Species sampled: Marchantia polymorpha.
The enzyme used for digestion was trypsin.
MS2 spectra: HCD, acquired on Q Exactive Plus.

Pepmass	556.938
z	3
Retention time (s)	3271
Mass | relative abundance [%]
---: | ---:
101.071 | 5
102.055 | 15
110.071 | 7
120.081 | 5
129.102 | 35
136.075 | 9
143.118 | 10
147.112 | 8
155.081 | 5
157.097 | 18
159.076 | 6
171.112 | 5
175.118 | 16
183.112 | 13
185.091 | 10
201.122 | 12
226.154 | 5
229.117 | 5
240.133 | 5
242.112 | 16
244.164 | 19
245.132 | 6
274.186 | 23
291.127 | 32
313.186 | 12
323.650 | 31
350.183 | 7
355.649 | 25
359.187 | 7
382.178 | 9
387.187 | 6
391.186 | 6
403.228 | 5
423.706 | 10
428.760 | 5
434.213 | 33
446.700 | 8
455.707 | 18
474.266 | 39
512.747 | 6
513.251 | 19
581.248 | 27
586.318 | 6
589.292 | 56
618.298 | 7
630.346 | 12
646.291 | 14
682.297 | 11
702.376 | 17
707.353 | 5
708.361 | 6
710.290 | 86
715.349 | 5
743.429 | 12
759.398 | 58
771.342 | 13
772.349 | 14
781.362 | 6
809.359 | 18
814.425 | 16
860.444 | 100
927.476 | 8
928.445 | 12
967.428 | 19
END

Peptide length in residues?
It contains 15 residues.

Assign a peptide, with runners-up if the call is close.
RGGYM[Oxidation]EVTGLDAEVR
ID confidence: firm

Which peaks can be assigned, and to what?
y1 at 175.118; y2 at 274.186; y3 at 403.228; y4 at 474.266; y5 at 589.292; y6 at 702.376; y7 at 759.398; y8 at 860.444; y11^2 at 618.298; b4 at 434.213; b5 at 581.248; b5^2 at 291.127; b6 at 710.290; b6^2 at 355.649; b7 at 809.359; b8^2 at 455.707; b9 at 967.428; b6-CH4SO at 646.291; b8-H2O^2 at 446.700; a6 at 682.297; a7 at 781.362; int. GL-CO at 143.118; int. TG at 159.076; int. GL at 171.112; int. VT-H2O at 183.112; int. VT at 201.122; int. EV at 229.117; int. EVTG at 387.187; imm(E) at 102.055; imm(Y) at 136.075